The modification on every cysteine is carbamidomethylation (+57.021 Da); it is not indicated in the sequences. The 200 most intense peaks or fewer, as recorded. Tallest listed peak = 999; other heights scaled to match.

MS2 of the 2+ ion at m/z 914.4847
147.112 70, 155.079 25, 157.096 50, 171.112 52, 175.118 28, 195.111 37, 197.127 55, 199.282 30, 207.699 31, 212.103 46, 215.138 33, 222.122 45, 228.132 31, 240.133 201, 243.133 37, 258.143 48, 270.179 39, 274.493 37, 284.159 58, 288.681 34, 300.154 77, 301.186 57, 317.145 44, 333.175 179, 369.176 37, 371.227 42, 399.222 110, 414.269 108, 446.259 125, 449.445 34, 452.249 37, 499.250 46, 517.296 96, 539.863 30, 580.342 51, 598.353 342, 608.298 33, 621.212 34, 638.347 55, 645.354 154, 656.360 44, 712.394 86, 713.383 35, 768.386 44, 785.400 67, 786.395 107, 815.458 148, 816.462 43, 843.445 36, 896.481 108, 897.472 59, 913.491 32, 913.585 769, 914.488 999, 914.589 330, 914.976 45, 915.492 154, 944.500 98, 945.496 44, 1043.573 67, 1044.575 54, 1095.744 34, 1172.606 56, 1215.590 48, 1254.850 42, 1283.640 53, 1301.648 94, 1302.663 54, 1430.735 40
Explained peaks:
ion	m/z
y1+	147.112
b2+	157.096
internal GL	171.112
internal LE-CO	215.138
internal GLG	228.132
internal LE	243.133
y2-H2O+	258.143
b3+	270.179
internal GLE	300.154
y3+	333.175
a4+	371.227
b4+	399.222
y4+	446.259
y5+	517.296
b6-H2O+	638.347
y7+	645.354
b6+	656.360
b7+	785.400
y9+	815.458
y9+ isotope	816.462
p++	914.488
y10+	944.500
y10+ isotope	945.496
y11+	1043.573
y11+ isotope	1044.575
y12+	1172.606
y13-H2O+	1283.640
y13+	1301.648
Suggested sequence: VGLEKEEVEGLGAALGEK (prob. 0.99)
Matched intensity: 46%; Bonds covered: 13 of 17; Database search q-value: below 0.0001; Protein's organism: Flavobacterium johnsoniae; Residues whose order the peaks leave open: V1-G2, G10-L11, G12-A13, G16-E17

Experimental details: The sample under study is from Flavobacterium johnsoniae UW101. Recorded for this sample: strain: UW101; material: soluble fraction; extract: SDS-PAGE gel bands, trypsin digest. Enzymatic digestion was performed using trypsin. Mass spectrometer: Orbitrap Fusion Lumos.